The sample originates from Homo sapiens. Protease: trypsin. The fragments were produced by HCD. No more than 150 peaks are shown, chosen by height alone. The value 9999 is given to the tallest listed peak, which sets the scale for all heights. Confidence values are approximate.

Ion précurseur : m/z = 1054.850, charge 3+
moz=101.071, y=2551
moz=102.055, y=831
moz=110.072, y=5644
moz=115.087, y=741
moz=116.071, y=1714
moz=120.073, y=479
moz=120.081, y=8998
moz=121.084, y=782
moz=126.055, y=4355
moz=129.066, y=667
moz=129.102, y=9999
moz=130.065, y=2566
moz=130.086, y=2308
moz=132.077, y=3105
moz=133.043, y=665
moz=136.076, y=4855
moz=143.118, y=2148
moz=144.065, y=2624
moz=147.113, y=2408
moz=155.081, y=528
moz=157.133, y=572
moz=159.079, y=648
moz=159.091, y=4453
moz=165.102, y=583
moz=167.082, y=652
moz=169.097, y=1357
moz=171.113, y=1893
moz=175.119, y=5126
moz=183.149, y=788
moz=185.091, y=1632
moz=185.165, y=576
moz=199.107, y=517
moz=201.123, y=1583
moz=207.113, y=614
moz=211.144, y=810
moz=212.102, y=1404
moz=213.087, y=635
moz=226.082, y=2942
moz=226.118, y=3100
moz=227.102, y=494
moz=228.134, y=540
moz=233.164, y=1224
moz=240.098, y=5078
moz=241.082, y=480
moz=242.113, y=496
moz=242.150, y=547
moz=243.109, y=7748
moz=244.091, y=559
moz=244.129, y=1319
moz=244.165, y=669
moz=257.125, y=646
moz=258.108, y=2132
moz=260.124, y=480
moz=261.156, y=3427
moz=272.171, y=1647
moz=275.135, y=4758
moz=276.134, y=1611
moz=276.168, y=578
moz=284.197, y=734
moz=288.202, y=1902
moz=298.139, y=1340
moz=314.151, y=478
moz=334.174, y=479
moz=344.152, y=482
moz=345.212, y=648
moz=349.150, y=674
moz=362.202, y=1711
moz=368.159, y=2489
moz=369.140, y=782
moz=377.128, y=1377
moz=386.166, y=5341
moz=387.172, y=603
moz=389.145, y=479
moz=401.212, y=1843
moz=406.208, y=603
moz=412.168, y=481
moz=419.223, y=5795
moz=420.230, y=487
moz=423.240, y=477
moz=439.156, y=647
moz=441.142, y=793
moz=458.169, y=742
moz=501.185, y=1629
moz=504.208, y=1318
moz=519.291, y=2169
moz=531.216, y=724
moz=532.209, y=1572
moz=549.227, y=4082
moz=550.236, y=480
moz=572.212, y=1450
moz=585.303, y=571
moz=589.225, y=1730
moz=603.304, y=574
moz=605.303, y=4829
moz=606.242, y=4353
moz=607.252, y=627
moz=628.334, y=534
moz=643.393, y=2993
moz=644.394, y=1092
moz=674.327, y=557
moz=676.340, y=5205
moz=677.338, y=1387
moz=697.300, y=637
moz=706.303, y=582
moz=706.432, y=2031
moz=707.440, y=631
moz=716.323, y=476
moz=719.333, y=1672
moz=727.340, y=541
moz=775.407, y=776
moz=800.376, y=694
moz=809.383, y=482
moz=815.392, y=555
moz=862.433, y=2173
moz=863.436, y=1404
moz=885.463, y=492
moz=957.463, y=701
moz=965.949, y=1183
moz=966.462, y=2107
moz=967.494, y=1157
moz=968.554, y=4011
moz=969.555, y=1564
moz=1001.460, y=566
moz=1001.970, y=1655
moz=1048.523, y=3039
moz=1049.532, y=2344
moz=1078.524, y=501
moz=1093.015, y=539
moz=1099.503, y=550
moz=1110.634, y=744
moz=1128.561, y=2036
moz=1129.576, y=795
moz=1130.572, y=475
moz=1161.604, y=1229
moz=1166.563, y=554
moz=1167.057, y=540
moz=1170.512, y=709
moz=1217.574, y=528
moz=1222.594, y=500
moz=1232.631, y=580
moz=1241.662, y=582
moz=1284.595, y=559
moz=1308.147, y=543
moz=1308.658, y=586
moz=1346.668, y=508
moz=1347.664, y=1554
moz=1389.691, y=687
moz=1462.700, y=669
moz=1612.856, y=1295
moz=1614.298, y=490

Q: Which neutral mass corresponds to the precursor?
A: Mass (neutral) 3161.528 Da, computed as (m/z − 1.00728) × 3.

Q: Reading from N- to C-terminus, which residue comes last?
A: The residue is lysine (K).

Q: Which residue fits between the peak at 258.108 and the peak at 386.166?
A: Gap: 128.058 | Match: glutamine (Q) | Residue mass: 128.059

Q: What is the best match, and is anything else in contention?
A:
1) [Acetyl]-TNQYGILFKQEQAHDDAIWSVAWGTNK, 0.99

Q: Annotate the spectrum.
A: 101.071 [imm Q], 102.055 [imm E], 110.072 [imm H], 116.071 [a1+], 120.081 [imm F], 121.084 [imm F iso1], 129.102 [y1-H2O+], 130.086 [y1-NH3+], 136.076 [imm Y], 143.118 [internal GI-CO], 144.065 [b1+], 147.113 [y1+], 159.091 [imm W], 171.113 [internal GI], 240.098 [b2-H2O+], 241.082 [b2-NH3+], 243.109 [internal NQ], 244.129 [y2-NH3+], 258.108 [b2+], 261.156 [y2+], 276.168 [internal FK], 284.197 [internal GIL], 334.174 [internal YGI], 349.150 [internal QYG], 362.202 [y3+], 368.159 [b3-H2O+], 369.140 [b3-NH3+], 386.166 [b3+], 387.172 [b3+ iso1], 401.212 [y4-H2O+], 419.223 [y4+], 420.230 [y4+ iso1], 439.156 [internal AHDD], 531.216 [b4-H2O+], 549.227 [b4+], 550.236 [b4+ iso1], 589.225 [b5-NH3+], 605.303 [y5+], 676.340 [y6+], 677.338 [y6+ iso1], 719.333 [b6+], 775.407 [y7+], 800.376 [y14++], 815.392 [b7-NH3+], 862.433 [y8+], 863.436 [y8+ iso1], 965.949 [b16++], 1001.460 [b17++], 1048.523 [y9+], 1049.532 [y9+ iso1], 1161.604 [y10+], 1222.594 [y21++], 1232.631 [y11+], 1346.668 [b11-H2O+], 1347.664 [y12+], 1462.700 [y13+]

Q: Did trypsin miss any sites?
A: Missed cleavage count: 1; located after K9.